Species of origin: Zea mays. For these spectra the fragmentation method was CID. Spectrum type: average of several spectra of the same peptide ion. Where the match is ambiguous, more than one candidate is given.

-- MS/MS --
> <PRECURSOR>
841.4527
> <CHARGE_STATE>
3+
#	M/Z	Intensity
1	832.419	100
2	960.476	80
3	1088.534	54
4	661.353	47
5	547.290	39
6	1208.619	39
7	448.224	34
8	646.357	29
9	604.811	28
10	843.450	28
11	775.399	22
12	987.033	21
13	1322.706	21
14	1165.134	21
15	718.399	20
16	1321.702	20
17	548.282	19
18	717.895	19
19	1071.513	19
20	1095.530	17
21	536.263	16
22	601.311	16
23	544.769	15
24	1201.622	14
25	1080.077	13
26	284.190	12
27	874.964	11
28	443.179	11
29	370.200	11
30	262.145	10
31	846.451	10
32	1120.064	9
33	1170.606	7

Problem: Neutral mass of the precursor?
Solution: M = (m/z − 1.00728) × 3 = 2521.336 Da.

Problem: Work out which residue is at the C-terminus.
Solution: Arginine, R.

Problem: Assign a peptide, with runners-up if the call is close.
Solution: ALVVMEDHSLLLIQQGEVVWSR
Confidence in the match: 0.99
Competing matches: -

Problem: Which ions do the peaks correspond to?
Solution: 262.145 is y2, 448.224 is y3, 547.290 is y4, 646.357 is y5, 775.399 is y6, 832.419 is y7, 960.476 is y8, 1088.534 is y9, 544.769 is y9²⁺, 1201.622 is y10, 601.311 is y10²⁺, 1120.064 is y19²⁺, 284.190 is b3, 1095.530 is b10, 1208.619 is b11, 604.811 is b11²⁺, 1321.702 is b12, 661.353 is b12²⁺, 717.895 is b13²⁺, 1071.513 is y9-NH3, 536.263 is y9-NH3²⁺, 370.200 is internal-IQQ, 443.179 is internal-QQGE, 718.399 is b13²⁺ isotope, 1322.706 is b12 isotope

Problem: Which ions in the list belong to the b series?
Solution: b3, b10, b11, b12 and b13.